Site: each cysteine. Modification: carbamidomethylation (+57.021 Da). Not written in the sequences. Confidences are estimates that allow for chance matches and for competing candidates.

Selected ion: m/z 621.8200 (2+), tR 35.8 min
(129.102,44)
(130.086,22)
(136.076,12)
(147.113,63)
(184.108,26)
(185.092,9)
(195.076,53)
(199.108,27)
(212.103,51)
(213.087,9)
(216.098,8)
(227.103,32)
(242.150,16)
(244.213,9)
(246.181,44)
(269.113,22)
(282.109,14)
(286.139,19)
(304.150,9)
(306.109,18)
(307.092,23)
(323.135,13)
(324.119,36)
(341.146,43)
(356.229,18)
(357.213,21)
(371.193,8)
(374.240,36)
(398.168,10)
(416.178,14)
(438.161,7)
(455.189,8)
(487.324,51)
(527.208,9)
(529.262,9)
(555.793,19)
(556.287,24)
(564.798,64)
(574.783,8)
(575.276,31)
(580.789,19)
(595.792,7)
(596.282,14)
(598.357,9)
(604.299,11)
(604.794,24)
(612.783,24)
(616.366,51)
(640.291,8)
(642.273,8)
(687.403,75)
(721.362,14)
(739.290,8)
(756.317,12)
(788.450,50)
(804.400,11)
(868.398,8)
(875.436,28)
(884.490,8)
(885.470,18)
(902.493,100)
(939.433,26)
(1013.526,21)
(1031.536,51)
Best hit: NPENTAEIQVK
Match confidence: 99%
Modified residues: none
Formula: C52H87N15O20
Calculated monoisotopic mass: 1241.6252 Da
Bonds covered: 10 of 10
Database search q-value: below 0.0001
Peak annotations:
(129.102,44) (y1-H2O)
(130.086,22) (y1-NH3)
(136.076,12) (?)
(147.113,63) (y1)
(184.108,26) (a2)
(185.092,9) (?)
(195.076,53) (b2-NH3)
(199.108,27) (int(PE-CO))
(212.103,51) (b2)
(213.087,9) (?)
(216.098,8) (int(NT))
(227.103,32) (int(PE))
(242.150,16) (int(IQ))
(244.213,9) (?)
(246.181,44) (y2)
(269.113,22) (?)
(282.109,14) (?)
(286.139,19) (?)
(304.150,9) (?)
(306.109,18) (?)
(307.092,23) (?)
(323.135,13) (b3-H2O)
(324.119,36) (b3-NH3)
(341.146,43) (b3)
(356.229,18) (y3-H2O)
(357.213,21) (y3-NH3)
(371.193,8) (int(EIQ))
(374.240,36) (y3)
(398.168,10) (?)
(416.178,14) (int(ENTA))
(438.161,7) (b4-NH3)
(455.189,8) (b4)
(487.324,51) (y4)
(527.208,9) (?)
(529.262,9) (?)
(555.793,19) (y10-H2O 2+)
(556.287,24) (y10-NH3 2+)
(564.798,64) (y10 2+)
(574.783,8) (?)
(575.276,31) (?)
(580.789,19) (?)
(595.792,7) (?)
(596.282,14) (?)
(598.357,9) (y5-H2O)
(604.299,11) (?)
(604.794,24) (?)
(612.783,24) (?)
(616.366,51) (y5)
(640.291,8) (?)
(642.273,8) (int(PENTAE))
(687.403,75) (y6)
(721.362,14) (?)
(739.290,8) (b7-NH3)
(756.317,12) (b7)
(788.450,50) (y7)
(804.400,11) (?)
(868.398,8) (?)
(875.436,28) (?)
(884.490,8) (y8-H2O)
(885.470,18) (y8-NH3)
(902.493,100) (y8)
(939.433,26) (?)
(1013.526,21) (y9-H2O)
(1031.536,51) (y9)

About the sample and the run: Species sampled: Entamoeba histolytica HM-1:IMSS. Sample conditions: strain: HM-1:IMSS; material: trophozoites; genotype: empty vector (pEhEx-HA mock); treatment: DSP crosslinking; medium: BIS medium; extract: anti-HA co-immunoprecipitation eluate. Digestion of the proteins employed trypsin. The mass spectrometer used for acquisition was Orbitrap Fusion Lumos.